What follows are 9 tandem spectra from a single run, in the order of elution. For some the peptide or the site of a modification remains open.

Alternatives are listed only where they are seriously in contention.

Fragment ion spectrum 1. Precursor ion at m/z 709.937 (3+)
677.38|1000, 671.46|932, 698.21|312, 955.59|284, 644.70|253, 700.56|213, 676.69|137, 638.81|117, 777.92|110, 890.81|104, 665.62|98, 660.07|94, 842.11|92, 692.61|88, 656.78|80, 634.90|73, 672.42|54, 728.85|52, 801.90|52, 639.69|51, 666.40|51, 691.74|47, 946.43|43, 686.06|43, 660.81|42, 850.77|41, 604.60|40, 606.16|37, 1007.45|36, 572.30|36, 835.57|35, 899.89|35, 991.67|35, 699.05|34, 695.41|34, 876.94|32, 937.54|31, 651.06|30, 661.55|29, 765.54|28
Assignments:
665.62  b11++
677.38  precursor-H3PO4+++
700.56  y6-H3PO4
728.85  y12-H3PO4++
777.92  y12++
890.81  y14-H2O++
899.89  y14++
1007.45  y16++
Assignment: NSQEDS(+79.97)EDSEEKDVKT(+79.97)K
Confidence: 35%
Next best: NSQEDS(+79.97)EDS(+79.97)EEKDVKTK 35%; NSQEDSEDS(+79.97)EEKDVKT(+79.97)K 20%
The peaks do not settle the modification site.

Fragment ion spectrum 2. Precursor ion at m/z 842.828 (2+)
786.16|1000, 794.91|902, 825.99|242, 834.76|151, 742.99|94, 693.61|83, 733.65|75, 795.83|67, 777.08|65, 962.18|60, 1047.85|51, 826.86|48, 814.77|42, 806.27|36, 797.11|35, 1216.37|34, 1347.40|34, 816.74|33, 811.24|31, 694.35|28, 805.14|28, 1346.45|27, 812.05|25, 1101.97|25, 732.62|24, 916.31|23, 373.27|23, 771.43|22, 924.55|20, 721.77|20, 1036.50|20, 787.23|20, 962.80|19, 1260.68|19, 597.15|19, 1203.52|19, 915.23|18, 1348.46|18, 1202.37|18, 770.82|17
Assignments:
373.27  y3
597.15  y5
771.43  b7
834.76  precursor-NH3++
Assignment: SDHSGTWTSEGS(+79.97)PEK
Confidence: 35%
Next best: S(+79.97)DHSGTWTSEGSPEK 10%; SDHS(+79.97)GTWTSEGSPEK 5%
The peaks do not settle the modification site.

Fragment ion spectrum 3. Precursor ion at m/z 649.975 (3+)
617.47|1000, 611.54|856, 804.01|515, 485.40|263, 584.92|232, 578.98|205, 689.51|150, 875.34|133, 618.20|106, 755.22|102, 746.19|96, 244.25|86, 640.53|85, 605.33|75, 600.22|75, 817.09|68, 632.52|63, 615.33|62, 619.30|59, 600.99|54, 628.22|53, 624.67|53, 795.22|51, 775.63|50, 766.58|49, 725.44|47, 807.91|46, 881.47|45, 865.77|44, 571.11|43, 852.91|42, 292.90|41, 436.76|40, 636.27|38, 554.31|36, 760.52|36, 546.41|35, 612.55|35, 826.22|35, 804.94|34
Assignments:
244.25  y2
485.40  y8++
554.31  b6-NH3
617.47  precursor-H3PO4+++
640.53  y12-H3PO4++
689.51  y12++
725.44  b8
760.52  y14++
804.01  b16-H3PO4++
826.22  y16-H3PO4++
875.34  y16++
881.47  b10-H3PO4
Assignment: AKTQAAGPSS(+79.97)PPRPPT(+79.97)PK
Confidence: 70%
Next best: AKTQAAGPS(+79.97)SPPRPPT(+79.97)PK 30%
The peaks do not settle the modification site.

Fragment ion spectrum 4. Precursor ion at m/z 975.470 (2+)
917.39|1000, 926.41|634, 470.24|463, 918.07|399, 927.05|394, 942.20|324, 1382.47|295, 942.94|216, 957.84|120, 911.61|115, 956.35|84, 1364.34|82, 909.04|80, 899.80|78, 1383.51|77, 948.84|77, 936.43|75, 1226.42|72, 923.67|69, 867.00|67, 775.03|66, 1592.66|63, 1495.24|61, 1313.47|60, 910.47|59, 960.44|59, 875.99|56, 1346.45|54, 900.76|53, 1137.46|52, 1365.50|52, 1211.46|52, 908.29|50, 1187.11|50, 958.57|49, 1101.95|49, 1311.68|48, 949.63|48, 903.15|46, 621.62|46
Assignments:
470.24  y4
875.99  y17++
926.41  precursor-H3PO4++
956.35  b10
1226.42  b13
1313.47  b14
1382.47  b15-H3PO4
1383.51  b15-H3PO4 isotope
1592.66  y15
Assignment: AKGTPALTSEAAQSS(+79.97)PPTR
Confidence: 95%
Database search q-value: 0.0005

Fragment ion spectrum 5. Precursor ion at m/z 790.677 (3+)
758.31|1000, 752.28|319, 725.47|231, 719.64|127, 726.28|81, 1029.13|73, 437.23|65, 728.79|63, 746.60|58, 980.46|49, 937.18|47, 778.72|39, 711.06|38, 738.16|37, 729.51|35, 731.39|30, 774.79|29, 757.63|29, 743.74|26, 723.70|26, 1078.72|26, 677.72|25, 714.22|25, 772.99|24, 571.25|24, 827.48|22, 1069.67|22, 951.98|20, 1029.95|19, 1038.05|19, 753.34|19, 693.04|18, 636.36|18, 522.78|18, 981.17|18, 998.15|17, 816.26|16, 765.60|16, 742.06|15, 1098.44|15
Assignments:
437.23  y8++
571.25  y10++
728.79  y13++
758.31  precursor-H3PO4+++
937.18  y17++
1029.13  y19-H3PO4++
Assignment: SKS(+79.97)DSDTLSVETS(+79.97)PSSVATRR
Confidence: 35%
Next best: S(+79.97)KSDSDTLSVETS(+79.97)PSSVATRR 30%; SKSDS(+79.97)DTLSVETS(+79.97)PSSVATRR 5%
The peaks do not settle the modification site.

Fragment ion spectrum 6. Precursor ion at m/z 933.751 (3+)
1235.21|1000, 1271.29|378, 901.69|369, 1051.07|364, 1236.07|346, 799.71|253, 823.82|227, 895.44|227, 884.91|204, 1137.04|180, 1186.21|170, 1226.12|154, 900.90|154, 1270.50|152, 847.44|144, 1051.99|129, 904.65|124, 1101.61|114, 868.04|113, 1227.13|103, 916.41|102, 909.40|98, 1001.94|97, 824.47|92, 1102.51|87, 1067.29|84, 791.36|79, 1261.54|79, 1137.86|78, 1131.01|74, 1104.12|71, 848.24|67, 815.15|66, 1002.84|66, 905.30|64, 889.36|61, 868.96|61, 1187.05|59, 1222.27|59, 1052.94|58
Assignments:
799.71  y13++
823.82  y21+++
889.36  y15-H3PO4++
905.30  b17-H3PO4++
1051.07  y17++
1101.61  y18++
1137.04  y19++
1235.21  y21++
1261.54  y22-H2O++
1270.50  y22++
Assignment: VC(+57.02)APVATPQPT(+79.97)PPC(+57.02)SPS(+79.97)PVREHVR
Confidence: 40%
Next best: VC(+57.02)APVATPQPT(+79.97)PPC(+57.02)S(+79.97)PSPVREHVR 35%; VC(+57.02)APVATPQPTPPC(+57.02)S(+79.97)PS(+79.97)PVREHVR 15%
The peaks do not settle the modification site.

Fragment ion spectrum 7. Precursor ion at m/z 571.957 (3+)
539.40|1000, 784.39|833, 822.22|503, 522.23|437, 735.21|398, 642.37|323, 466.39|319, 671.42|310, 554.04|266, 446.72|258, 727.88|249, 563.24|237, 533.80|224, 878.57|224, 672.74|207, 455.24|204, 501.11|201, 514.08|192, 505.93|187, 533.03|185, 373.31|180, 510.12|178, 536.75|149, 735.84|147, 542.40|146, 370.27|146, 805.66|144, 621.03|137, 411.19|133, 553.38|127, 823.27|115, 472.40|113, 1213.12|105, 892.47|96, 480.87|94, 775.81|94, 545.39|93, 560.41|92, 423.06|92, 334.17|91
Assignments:
334.17  y6-H3PO4++
370.27  b3
373.31  y3
455.24  y8++
501.11  y4
514.08  b5
536.75  y9++
539.40  precursor-H3PO4+++
642.37  b6
671.42  b12++
672.74  y12++
727.88  b13++
735.21  b14-H3PO4++
784.39  b14++
822.22  y7
823.27  y7 isotope
892.47  b8
Assignment: KQISGQYSGS(+79.97)PQLLK
Confidence: 99%
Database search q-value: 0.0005

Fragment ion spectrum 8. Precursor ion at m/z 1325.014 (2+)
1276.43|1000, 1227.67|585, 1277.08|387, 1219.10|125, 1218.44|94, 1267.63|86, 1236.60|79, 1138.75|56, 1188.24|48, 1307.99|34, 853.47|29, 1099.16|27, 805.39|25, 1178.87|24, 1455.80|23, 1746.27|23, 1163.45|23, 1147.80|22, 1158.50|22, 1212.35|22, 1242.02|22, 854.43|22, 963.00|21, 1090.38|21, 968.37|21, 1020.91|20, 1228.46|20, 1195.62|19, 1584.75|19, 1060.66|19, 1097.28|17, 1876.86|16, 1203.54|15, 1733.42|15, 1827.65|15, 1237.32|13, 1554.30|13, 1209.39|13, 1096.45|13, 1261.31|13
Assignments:
805.39  y7
853.47  b7
968.37  b8
1138.75  b20-H3PO4++
1158.50  y10
1227.67  y11-H3PO4
1276.43  precursor-H3PO4++
1455.80  y13-H3PO4
Assignment: AFDFEKDDKDLS(+79.97)GS(+79.97)EEDVADEK
Confidence: 90%
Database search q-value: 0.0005

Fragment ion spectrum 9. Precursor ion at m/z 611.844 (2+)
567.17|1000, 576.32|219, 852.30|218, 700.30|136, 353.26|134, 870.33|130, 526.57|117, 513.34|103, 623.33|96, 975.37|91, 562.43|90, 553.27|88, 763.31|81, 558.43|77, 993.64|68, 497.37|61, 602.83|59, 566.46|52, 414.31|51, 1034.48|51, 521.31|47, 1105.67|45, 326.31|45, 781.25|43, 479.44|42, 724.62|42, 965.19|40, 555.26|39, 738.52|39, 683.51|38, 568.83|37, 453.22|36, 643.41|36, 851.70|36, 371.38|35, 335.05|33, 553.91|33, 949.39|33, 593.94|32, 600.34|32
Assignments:
602.83  precursor-H2O++
763.31  b8-H2O
781.25  b8
852.30  y8 or b9
Assignment: LSIGIALIAGS(+79.97)K
Confidence: 30%
Next best: SLGLAIKALT(+79.97)R 25%; LNKPFLFDTK 10%
More than one sequence is compatible with the scan.

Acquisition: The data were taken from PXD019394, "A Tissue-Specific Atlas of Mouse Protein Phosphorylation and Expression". Sample: Mus musculus. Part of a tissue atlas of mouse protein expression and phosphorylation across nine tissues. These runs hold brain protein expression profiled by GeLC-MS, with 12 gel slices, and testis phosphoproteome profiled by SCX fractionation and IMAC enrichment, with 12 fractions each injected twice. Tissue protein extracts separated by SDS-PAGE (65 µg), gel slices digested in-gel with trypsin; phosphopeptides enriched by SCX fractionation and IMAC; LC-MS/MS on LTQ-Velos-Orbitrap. Sample details: run type: fraction series; material: testis; extract: phosphopeptides, SCX-IMAC enrichment; fraction: 10. The protease here was trypsin. The method of fragmentation was CID. MS2 resolution: low (0.5 m/z tolerance).